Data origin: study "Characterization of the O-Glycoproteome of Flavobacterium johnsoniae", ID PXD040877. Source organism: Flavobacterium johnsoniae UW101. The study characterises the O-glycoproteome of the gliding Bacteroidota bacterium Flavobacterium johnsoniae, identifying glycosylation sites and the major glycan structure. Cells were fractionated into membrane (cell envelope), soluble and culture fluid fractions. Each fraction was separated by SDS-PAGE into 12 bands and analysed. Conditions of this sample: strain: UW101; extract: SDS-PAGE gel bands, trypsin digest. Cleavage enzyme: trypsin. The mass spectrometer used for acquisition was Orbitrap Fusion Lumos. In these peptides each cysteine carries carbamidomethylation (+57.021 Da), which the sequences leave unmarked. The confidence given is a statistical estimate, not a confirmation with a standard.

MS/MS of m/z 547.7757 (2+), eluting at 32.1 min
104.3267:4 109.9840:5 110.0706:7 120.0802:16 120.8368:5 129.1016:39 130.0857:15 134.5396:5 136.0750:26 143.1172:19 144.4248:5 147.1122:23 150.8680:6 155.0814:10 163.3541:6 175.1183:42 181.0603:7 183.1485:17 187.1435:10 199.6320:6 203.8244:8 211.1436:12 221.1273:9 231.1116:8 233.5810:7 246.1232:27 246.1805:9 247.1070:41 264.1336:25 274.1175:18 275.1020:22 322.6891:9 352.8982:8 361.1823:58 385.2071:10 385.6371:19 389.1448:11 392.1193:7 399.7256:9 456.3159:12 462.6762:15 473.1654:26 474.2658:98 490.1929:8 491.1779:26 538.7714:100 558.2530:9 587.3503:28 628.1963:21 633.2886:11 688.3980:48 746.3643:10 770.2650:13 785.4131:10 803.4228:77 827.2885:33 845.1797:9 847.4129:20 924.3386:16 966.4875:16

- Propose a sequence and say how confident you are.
  QYDTILGER (firm)

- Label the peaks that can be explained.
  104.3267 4 ?
109.9840 5 ?
110.0706 7 ?
120.0802 16 ?
120.8368 5 ?
129.1016 39 ?
130.0857 15 ?
134.5396 5 ?
136.0750 26 Y immonium
143.1172 19 ?
144.4248 5 ?
147.1122 23 ?
150.8680 6 ?
155.0814 10 ?
163.3541 6 ?
175.1183 42 y1
181.0603 7 ?
183.1485 17 ?
187.1435 10 ?
199.6320 6 ?
203.8244 8 ?
211.1436 12 ?
221.1273 9 ?
231.1116 8 ?
233.5810 7 ?
246.1232 27 ?
246.1805 9 ?
247.1070 41 ?
264.1336 25 a2
274.1175 18 b2-H2O
275.1020 22 b2-NH3
322.6891 9 ?
352.8982 8 ?
361.1823 58 y3
385.2071 10 ?
385.6371 19 ?
389.1448 11 b3-H2O
392.1193 7 ?
399.7256 9 ?
456.3159 12 ?
462.6762 15 ?
473.1654 26 ?
474.2658 98 y4
490.1929 8 b4-H2O
491.1779 26 b4-NH3
538.7714 100 p-H2O(2+)
558.2530 9 ?
587.3503 28 y5
628.1963 21 ?
633.2886 11 ?
688.3980 48 y6
746.3643 10 ?
770.2650 13 ?
785.4131 10 y7-H2O
803.4228 77 y7
827.2885 33 ?
845.1797 9 ?
847.4129 20 ?
924.3386 16 ?
966.4875 16 y8